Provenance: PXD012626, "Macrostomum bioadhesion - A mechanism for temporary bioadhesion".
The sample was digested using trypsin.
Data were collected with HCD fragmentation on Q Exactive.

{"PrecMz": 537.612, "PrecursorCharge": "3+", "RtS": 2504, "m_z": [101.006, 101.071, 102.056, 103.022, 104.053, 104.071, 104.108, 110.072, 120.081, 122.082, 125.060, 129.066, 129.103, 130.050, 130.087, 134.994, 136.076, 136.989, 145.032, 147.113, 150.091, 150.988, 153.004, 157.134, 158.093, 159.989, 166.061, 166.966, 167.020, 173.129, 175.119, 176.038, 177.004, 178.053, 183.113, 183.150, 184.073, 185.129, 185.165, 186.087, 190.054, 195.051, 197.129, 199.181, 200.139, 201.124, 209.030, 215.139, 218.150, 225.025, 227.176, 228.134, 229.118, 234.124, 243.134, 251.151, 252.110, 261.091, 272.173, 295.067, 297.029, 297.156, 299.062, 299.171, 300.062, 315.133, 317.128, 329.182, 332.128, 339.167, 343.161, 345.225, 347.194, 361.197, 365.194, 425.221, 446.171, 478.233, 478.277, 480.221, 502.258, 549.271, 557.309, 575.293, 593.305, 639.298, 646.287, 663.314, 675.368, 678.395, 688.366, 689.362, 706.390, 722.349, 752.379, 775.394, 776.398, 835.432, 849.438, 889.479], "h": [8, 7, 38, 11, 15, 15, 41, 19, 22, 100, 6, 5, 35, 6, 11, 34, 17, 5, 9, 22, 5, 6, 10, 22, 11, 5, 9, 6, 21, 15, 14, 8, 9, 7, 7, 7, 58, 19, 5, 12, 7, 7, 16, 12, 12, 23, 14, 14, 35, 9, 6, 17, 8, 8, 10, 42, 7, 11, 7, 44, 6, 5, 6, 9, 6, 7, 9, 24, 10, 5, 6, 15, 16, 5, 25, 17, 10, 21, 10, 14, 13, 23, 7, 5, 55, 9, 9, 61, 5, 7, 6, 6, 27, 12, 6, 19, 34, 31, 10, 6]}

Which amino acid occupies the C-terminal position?
That is lysine (K).

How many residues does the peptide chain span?
It contains 14 residues.

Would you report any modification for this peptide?
No, none.

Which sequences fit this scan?
1. IHNLDLEINAMEAK (confidence 0.99)

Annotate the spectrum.
102.056,imm. E
104.053,imm. M
110.072,imm. H
129.103,y_1-H2O
130.087,y_1-NH3
147.113,y_1
200.139,y_2-H2O
201.124,y_2-NH3
218.150,y_2
251.151,b_2
297.156,b_5^2+
299.171,internal INA
317.128,internal NAM
329.182,y_3-H2O
332.128,internal AME
343.161,internal NLD
347.194,y_3
365.194,b_3
446.171,internal NAME
478.233,y_4
478.277,b_4
480.221,internal HNLD
549.271,y_5
575.293,b_5-H2O
593.305,b_5
646.287,y_6-NH3
663.314,y_6
678.395,a_6
689.362,b_6-NH3
706.390,b_6
776.398,y_7
835.432,b_7

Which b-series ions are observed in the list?
b2, b3, b4, b5, b6 and b7.

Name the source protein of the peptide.
Troponin I (A0A1I8G0Y2), residues 220 to 233 (not unique: other genes encoding it, 6).

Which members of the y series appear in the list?
y1, y2, y3, y4, y5, y6 and y7.

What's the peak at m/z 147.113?
The ion observed at m/z 147.113 is y_1. It represents the last residue (K), charge 1+.